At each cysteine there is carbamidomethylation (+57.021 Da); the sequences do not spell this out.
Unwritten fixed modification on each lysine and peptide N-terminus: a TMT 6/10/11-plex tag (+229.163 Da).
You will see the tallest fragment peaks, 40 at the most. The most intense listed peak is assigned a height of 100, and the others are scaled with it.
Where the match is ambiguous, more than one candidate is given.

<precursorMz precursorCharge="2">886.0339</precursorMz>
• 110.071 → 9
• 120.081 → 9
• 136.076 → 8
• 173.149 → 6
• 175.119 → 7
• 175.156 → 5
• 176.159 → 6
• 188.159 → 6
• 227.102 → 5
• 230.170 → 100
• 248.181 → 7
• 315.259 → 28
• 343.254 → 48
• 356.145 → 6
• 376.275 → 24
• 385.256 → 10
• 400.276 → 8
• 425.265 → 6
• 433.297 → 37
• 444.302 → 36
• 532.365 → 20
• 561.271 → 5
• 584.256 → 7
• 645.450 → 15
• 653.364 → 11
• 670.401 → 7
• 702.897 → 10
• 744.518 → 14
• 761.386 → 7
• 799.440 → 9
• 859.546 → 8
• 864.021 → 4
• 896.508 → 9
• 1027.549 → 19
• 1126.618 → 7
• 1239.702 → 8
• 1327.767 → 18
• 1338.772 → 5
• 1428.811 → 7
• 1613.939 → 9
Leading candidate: ITPEEIDVLVGK [0.99]
Precursor mass error: -0.7 ppm
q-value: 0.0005
Taxon: Oreochromis niloticus
Specificity: one end was not made by the enzyme
Fragment matches:
internal PE	227.102
intact tag	230.170
a1	315.259
b1	343.254
internal PEE	356.145
y1	376.275
y2	433.297
b2	444.302
y3	532.365
internal PEEID	584.256
y4	645.450
b4	670.401
y5	744.518
b5	799.440
y6	859.546
b7	1027.549
b8	1126.618
b9	1239.702
y10	1327.767
b10	1338.772
y11	1428.811

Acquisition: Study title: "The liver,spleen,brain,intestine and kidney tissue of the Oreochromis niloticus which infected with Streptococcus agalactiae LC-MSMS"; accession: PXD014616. Source species: Oreochromis niloticus niloticus. Sample details: fraction: 10. Cleavage enzyme: trypsin. Fragment spectra were generated by HCD and measured on Q Exactive.